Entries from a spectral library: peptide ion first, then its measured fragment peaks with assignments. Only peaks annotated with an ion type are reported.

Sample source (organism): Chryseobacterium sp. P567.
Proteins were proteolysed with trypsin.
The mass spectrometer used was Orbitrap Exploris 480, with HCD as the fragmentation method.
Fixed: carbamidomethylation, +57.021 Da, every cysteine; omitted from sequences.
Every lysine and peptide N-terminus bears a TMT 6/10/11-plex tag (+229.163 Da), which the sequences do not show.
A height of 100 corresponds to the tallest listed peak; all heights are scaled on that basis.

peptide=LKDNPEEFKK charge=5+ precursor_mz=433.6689
120.081 9 immonium F
199.108 5 int. PE-CO
227.103 5 int. PE
230.170 14 intact tag
315.260 2 a1
343.254 3 b1
350.760 10 b2++
367.271 9 y2++
376.276 11 y1
408.273 58 b3++
412.585 4 y6+++
440.805 21 y3++
456.289 4 b4-H2O++
456.782 6 b4-NH3++
465.295 100 b4++
496.321 8 y4-H2O++
505.326 61 y4++
560.842 30 y5-H2O++
569.847 14 y5++
578.343 4 b6++
618.374 1 y6++
642.864 1 b7++
Posterior probability: 99%

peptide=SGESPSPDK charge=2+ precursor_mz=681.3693
157.096 1 int. SP-CO
185.092 3 int. SP
230.170 80 intact tag
289.207 7 a1
317.202 19 b1
346.229 2 a2
359.249 2 y1-NH3
374.224 9 b2
376.276 100 y1
386.724 2 y5++
397.171 2 int. PSPD
474.273 2 y2-NH3
475.271 13 a3
491.301 4 y2
503.266 51 b3
562.302 16 a4
572.289 4 b4-H2O
588.355 50 y3
590.298 55 b4
672.364 28 precursor-H2O++
675.387 11 y4
687.349 2 b5
746.386 11 a6
754.428 2 y5-H2O
756.372 3 b6-H2O
772.439 61 y5
774.381 29 b6
841.462 2 y6-H2O
859.470 34 y6
970.501 2 y7-H2O
986.461 59 b8
988.506 4 y7
1045.535 16 y8
Posterior probability: 99%

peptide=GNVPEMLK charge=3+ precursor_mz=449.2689
199.108 15 int. PE-CO
227.102 25 int. PE
230.170 18 intact tag
245.183 2 y2++
287.191 5 b1
358.143 3 int. PEM
359.250 2 y1-NH3
373.239 13 a2
376.275 95 y1
401.234 68 b2
414.746 3 y5-H2O++
423.751 2 y5++
472.308 56 a3
489.359 68 y2
500.302 100 b3
597.354 2 b4
620.401 40 y3
698.402 15 a5
709.374 2 b5-NH3
726.397 54 b5
731.431 14 y4-H2O
749.442 20 y4
829.441 3 a6
846.492 4 y5
857.437 6 b6
Posterior probability: 99%

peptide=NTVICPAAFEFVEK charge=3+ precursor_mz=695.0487
120.081 100 immonium F
133.043 25 immonium C(cam)
230.170 55 intact tag
240.134 15 int. PAA
329.128 7 int. CPA
376.276 93 y1
445.261 7 b2
487.310 11 y2-H2O
505.318 49 y2
516.245 6 int. PAAFE
544.330 30 b3
604.387 34 y3
657.412 44 b4
751.453 33 y4
789.443 7 a5
817.443 61 b5
880.497 9 y5
985.538 13 b7
1027.570 5 y6
1028.573 7 a8
1056.568 16 b8
Posterior probability: 99%